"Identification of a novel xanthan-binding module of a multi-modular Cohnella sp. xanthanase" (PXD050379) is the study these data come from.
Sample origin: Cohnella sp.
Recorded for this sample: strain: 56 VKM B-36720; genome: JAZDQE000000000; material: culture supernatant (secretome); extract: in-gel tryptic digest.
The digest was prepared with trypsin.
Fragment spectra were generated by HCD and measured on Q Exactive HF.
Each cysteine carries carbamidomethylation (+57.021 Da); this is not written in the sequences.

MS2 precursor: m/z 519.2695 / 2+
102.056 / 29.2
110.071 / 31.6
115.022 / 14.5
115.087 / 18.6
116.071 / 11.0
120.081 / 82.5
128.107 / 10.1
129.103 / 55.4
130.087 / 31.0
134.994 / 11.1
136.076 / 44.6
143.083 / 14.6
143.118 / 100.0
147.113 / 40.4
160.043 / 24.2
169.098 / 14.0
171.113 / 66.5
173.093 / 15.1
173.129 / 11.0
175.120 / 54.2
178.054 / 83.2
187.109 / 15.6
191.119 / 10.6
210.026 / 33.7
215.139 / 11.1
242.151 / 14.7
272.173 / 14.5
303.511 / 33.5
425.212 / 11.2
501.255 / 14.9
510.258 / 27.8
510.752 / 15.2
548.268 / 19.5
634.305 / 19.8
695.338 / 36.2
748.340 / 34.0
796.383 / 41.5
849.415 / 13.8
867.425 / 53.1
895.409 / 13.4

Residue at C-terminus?
Lysine, i.e. K.

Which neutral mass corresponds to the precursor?
1036.524 Da, which is the difference m/z − 1.00728 multiplied by 2.

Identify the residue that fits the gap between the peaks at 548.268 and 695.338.
Spacing 147.070 -> phenylalanine (F), residue mass 147.068.

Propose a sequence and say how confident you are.
GLATFENSAK, 99%

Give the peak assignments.
immonium E (102.056), immonium F (120.081), y1-H2O (129.103), y1-NH3 (130.087), a2 (143.118), y1 (147.113), b2 (171.113), AT internal (173.093), b3 (242.151), y8-H2O^2 (425.212), precursor-H2O^2 (510.258), precursor-NH3^2 (510.752), y5 (548.268), y6 (695.338), y7 (796.383), y8-H2O (849.415), y8 (867.425)

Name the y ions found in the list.
y1, y5, y6, y7 and y8.